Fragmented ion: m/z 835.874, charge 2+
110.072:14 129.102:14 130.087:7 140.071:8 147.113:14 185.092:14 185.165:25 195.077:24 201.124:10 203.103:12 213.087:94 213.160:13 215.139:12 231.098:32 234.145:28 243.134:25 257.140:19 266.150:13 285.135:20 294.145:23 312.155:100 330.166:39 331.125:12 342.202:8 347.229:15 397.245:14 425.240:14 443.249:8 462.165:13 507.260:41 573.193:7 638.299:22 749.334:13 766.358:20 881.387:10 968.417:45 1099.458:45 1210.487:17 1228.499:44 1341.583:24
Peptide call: ETVIEMSDQMC[Carbamidomethyl]LSK - 99%
Modifications: carbamidomethylation on C11
Theoretical neutral mass: 1669.7361 Da
Matched intensity: 83%
Cleavages seen: 12 of 13
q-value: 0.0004
Species: Spodoptera frugiperda
Residues whose order the peaks leave open: E1-T2
Peak identities: 147.113 y1 | 234.145 y2 | 347.229 y3 | 507.260 y4 | 638.299 y5 | 766.358 y6 | 881.387 y7 | 968.417 y8 | 1099.458 y9 | 1228.499 y10 | 1341.583 y11 | 231.098 b2 | 330.166 b3 | 443.249 b4 | 129.102 y1-H2O | 130.087 y1-NH3 | 749.334 y6-NH3 | 1210.487 y10-H2O | 213.087 b2-H2O | 312.155 b3-H2O | 425.240 b4-H2O | 203.103 a2 | 185.165 internal VI-CO | 201.124 internal TV | 213.160 internal VI | 215.139 internal IE-CO | 243.134 internal IE | 331.125 internal SDQ | 342.202 internal VIE | 462.165 internal MSDQ

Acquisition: Species listed for the study: Spodoptera frugiperda and Trichoplusia ni. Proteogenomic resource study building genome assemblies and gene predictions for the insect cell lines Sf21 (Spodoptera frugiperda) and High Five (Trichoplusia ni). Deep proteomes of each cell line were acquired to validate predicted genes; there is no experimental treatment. Sample details: strain: Sf21; material: cells; extract: tryptic peptides, high pH reversed-phase prefractionated; method: MaxQuant Andromeda peak list, HCD FTMS. The proteins underwent trypsin digestion. Multiply charged fragments may be listed at their singly charged m/z, since the data were charge-deconvoluted.